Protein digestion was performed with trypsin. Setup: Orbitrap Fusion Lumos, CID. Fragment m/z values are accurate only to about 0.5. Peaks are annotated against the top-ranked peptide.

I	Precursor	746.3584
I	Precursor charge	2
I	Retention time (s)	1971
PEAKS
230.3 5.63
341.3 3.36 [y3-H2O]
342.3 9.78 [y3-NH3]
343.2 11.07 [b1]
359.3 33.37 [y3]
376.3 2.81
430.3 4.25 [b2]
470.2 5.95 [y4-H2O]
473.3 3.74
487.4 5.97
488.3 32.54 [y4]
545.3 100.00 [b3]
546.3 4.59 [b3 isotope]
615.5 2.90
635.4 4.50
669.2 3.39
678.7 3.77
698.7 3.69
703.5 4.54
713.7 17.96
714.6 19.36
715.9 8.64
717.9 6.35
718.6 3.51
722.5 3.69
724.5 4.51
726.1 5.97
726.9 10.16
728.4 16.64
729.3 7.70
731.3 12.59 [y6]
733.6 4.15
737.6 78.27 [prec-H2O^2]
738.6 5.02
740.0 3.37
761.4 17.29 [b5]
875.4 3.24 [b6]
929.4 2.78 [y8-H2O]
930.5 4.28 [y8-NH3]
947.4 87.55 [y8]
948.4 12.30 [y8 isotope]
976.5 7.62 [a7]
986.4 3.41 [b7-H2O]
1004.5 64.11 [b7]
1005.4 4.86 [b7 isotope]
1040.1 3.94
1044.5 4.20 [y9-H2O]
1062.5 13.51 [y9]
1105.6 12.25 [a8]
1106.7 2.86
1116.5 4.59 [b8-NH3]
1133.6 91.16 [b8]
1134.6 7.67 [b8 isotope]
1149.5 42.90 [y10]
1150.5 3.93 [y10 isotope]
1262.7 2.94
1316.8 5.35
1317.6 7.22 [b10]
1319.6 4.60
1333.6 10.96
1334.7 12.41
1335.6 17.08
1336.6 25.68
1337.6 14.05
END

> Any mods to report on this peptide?
Yes. Mods: a TMT 6/10/11-plex tag on the N-terminus.

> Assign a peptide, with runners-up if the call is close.
(tmt)-LSDSENEEPSR
Confidence: very high

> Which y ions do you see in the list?
y3, y4, y6, y8, y9 and y10.

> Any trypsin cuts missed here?
No, none.

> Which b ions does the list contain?
b1, b2, b3, b5, b6, b7, b8 and b10.